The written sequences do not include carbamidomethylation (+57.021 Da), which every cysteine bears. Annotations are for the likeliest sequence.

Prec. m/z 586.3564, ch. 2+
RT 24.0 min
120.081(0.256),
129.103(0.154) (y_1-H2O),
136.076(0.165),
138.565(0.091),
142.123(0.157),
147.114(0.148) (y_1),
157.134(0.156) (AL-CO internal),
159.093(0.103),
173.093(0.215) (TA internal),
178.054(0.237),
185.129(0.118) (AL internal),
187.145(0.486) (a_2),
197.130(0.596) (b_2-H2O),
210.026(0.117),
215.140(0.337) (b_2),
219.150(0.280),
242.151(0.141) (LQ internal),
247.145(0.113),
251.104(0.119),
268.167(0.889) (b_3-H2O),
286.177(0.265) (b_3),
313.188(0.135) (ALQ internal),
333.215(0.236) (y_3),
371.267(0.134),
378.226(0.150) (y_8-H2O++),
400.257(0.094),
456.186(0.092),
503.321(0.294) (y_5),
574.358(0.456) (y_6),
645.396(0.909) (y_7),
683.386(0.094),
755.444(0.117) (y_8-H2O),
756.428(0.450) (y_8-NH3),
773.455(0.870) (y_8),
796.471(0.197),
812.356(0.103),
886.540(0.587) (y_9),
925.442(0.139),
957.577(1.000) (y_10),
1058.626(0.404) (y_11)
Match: ITALQAAGLSVK
Match confidence: firm, 99%
Chemical formula: C52H94N14O16
Precursor error: +0.9 ppm
Share of listed intensity explained: 79%
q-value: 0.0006
Protein match: Small ribosomal subunit protein uS11 (rpsK, Q1Q170)
Position in protein: 93-104
Taxon: Kuenenia stuttgartiensis
Neutral mass: 1170.698 Da
Termini: one end was not made by the enzyme

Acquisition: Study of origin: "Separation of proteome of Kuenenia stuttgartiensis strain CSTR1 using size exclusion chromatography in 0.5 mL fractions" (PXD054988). The sample was sourced from Candidatus Kuenenia stuttgartensis. Conditions of this sample: run type: fraction series; strain: CSTR1; material: cell extract; extract: size exclusion fraction F4 (0.5 mL); fraction: F4. The enzyme used for digestion was trypsin. The instrument in this experiment was Orbitrap Fusion; ions were fragmented by HCD.